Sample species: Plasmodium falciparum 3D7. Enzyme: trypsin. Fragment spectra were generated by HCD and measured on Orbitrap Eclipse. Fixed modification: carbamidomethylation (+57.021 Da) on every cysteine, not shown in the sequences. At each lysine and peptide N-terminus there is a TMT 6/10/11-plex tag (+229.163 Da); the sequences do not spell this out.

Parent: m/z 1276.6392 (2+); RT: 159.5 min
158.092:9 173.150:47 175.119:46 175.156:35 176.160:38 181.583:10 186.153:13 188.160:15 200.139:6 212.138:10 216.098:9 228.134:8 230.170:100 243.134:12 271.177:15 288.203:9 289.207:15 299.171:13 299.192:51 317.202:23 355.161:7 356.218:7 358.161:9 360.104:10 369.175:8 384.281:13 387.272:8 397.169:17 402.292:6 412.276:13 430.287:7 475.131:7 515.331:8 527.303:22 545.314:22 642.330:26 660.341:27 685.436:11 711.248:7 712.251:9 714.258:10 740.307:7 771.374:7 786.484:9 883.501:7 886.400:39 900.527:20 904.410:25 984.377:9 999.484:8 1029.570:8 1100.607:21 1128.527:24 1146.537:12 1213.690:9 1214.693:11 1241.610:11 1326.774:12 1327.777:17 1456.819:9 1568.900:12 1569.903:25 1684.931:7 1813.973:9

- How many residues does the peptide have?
  It contains 20 residues.

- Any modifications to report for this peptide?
  Yes. Reportable: phosphorylation on S1.

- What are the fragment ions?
  - 158.092: y1-NH3
- 175.119: y1
- 230.170: cleaved tag
- 271.177: y2-NH3
- 288.203: y2
- 299.171: GIQ internal
- 356.218: LEL internal
- 358.161: EDL internal
- 360.104: DDE internal
- 369.175: a1
- 387.272: y3
- 397.169: b1
- 412.276: b2-H3PO4
- 475.131: DDED internal
- 515.331: y4
- 527.303: b3-H3PO4
- 642.330: b4-H3PO4
- 685.436: y6
- 740.307: b4
- 771.374: b5-H3PO4
- 786.484: y7
- 883.501: y8-NH3
- 886.400: b6-H3PO4
- 900.527: y8
- 984.377: b6
- 999.484: b7-H3PO4
- 1029.570: y9
- 1100.607: y10
- 1128.527: b8-H3PO4
- 1213.690: y11
- 1214.693: y11 13C
- 1241.610: b9-H3PO4
- 1326.774: y12
- 1327.777: y12 13C
- 1568.900: y14

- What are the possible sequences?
  S[+79.9663]LDDEDLELIAENTGIQVIR
Probability: 99%

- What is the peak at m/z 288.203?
  m/z 288.203 = y2; the last 2 residues (IR), charge 1+.